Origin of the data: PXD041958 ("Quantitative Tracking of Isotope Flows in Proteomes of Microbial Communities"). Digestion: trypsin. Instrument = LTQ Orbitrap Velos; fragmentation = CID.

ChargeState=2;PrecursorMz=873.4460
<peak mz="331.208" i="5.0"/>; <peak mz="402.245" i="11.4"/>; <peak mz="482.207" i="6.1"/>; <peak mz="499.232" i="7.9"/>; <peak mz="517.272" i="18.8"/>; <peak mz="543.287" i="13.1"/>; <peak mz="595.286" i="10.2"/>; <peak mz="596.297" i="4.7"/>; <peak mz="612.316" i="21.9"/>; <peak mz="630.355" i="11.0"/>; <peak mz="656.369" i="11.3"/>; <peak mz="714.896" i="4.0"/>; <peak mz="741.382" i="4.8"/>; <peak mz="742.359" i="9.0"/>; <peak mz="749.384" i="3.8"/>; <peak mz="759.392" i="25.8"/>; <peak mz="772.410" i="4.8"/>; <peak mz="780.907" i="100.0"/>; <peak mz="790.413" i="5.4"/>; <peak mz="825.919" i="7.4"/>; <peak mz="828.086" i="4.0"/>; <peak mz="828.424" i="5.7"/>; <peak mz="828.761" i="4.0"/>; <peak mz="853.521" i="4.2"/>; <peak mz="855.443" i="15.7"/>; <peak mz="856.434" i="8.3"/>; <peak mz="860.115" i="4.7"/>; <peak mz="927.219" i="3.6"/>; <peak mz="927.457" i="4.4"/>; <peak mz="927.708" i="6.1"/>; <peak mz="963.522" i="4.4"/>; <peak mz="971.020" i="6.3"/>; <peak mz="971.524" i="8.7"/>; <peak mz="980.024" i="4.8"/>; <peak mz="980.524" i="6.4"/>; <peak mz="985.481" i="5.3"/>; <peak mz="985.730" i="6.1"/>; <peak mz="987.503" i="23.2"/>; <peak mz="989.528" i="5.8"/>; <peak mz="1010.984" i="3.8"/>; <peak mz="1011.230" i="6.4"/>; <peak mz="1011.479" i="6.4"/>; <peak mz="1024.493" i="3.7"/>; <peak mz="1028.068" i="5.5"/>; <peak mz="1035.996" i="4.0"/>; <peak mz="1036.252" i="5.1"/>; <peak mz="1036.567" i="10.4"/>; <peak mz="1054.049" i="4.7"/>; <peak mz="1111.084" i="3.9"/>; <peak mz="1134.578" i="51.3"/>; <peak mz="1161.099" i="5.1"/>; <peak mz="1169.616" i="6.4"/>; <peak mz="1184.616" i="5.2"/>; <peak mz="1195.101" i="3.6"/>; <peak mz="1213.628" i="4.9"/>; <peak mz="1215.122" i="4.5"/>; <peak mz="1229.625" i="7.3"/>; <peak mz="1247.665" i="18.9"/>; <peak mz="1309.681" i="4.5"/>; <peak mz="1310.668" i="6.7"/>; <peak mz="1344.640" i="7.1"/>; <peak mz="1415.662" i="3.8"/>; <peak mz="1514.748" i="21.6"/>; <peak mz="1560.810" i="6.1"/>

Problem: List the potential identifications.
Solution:
- NAPCIIFIDEIDAVGR, probability 99%

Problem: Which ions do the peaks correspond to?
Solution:
* 331.208 = y3
* 402.245 = y4
* 517.272 = y5
* 630.355 = y6
* 1134.578 = y10
* 1247.665 = y11
* 1560.810 = y14
* 780.907 = y14^2
* 499.232 = b5
* 612.316 = b6
* 759.392 = b7
* 987.503 = b9
* 1229.625 = b11
* 1344.640 = b12
* 1514.748 = b14
* 482.207 = b5-17
* 595.286 = b6-17
* 741.382 = b7-18
* 742.359 = b7-17
* 855.443 = b8-17

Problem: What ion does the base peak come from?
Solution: The ion y14^2 gives the peak at m/z 780.907; it corresponds to the last 14 residues (PCIIFIDEIDAVGR), charge 2+.